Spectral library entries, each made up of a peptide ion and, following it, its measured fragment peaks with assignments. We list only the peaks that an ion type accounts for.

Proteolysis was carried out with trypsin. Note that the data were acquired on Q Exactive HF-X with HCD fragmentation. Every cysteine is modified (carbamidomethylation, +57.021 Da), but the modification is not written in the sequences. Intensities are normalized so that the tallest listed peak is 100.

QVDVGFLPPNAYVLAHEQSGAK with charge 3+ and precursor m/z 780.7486
101.0726	4 a1
120.0825	4 F immonium
136.0775	6 Y immonium
200.1420	21 a2
205.0996	3 int GF
210.1264	3 b2-H2O
211.1100	5 b2-NH3
228.1372	8 b2
325.1546	8 b3-H2O
326.1372	7 b3-NH3
343.1657	11 b3
380.1971	5 int PPNA
424.2243	4 b4-H2O
425.2094	6 b4-NH3
482.2306	15 b5-NH3
628.3159	4 b6-H2O
629.3045	5 b6-NH3
741.4000	6 b7-H2O
742.8873	6 y14++
756.3752	5 y7
774.7471	6 precursor-H2O+++
782.9058	5 y15-NH3++
791.4146	100 y15++
827.4128	6 y8
847.9589	6 y16++
940.4963	7 y9
950.0001	4 y18++
950.5000	5 y18++ 13C
1039.5723	4 y10
1202.6304	4 y11
1484.7729	6 y14
1581.8179	9 y15
Est. probability: 99%

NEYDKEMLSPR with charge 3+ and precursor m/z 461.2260
102.0568	60 E immonium
104.0547	30 M immonium
136.0775	39 Y immonium
175.1217	27 y1
216.1008	38 a2
226.0857	17 b2-H2O
244.0952	19 b2
244.1322	13 int DK
272.1746	42 y2
359.2085	100 y3
430.7428	21 y7++
472.2946	69 y4
488.2565	25 y8++
569.7900	25 y9++
603.3351	43 y5
732.3798	40 y6
Est. probability: 99%

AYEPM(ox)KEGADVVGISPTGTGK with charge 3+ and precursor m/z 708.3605
129.1040	14 y1-H2O
136.0776	32 Y immonium
147.1148	12 y1
204.1374	12 y2
207.1154	54 a2
235.1108	56 b2
364.1530	22 b3
554.7435	25 b10++
560.3117	52 y6
647.3439	67 y7
760.4308	19 y8
817.4529	100 y9
880.4617	16 y18++
916.5256	42 y10
1108.4741	31 b10
1207.5518	16 b11
Est. probability: 99%